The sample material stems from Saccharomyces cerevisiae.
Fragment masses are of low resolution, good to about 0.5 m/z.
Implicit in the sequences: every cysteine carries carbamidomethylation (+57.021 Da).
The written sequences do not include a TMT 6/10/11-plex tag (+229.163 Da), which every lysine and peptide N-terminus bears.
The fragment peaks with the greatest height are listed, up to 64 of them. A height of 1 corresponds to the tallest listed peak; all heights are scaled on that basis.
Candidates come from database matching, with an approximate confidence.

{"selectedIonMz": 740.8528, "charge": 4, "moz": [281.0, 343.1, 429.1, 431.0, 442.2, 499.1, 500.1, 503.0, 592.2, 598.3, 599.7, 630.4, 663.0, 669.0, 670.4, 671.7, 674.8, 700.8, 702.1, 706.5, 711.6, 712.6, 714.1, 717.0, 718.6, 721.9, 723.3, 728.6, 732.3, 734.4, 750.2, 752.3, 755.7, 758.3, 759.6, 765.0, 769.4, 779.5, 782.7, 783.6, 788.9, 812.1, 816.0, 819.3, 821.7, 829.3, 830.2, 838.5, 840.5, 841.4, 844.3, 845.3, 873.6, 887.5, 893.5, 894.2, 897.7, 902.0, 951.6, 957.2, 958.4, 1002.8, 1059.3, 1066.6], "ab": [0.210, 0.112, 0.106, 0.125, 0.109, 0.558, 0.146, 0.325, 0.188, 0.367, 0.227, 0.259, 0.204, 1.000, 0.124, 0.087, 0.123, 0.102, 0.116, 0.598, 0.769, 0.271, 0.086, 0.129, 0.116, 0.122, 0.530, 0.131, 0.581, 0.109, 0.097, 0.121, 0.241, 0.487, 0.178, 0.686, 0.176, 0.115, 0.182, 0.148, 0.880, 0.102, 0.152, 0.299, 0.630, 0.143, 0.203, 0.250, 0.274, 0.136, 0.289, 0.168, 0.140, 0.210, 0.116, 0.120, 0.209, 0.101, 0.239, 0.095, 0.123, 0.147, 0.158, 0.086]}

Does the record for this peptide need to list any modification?
No, none.

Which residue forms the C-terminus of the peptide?
Arginine (R)

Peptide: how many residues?
It contains 26 residues.

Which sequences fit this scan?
{"GGSPSNDSQVQHNVHDDQCAVGVAPR": "very strong"}

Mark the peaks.
669.0  b17+++ or y7
711.6  b18+++
765.0  b19+++
821.7  b21+++
706.5  y19+++
499.1  y5
598.3  y6
844.3  b7
951.6  y17++
887.5  b15++
769.4  y14++ or b13++
845.3  b7 13C
1059.3  b9
500.1  y5 13C
829.3  y8
431.0  b3
343.1  y3
442.2  y4
902.0  y16++
957.2  y9
1066.6  b18++

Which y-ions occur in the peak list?
y3, y4, y5, y6, y8, y9, y16, y17 and y19.

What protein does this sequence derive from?
Transcriptional regulatory protein UME6 (UME6, P39001), residues 314 to 339.

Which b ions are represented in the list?
b3, b7, b9, b15, b18, b19 and b21.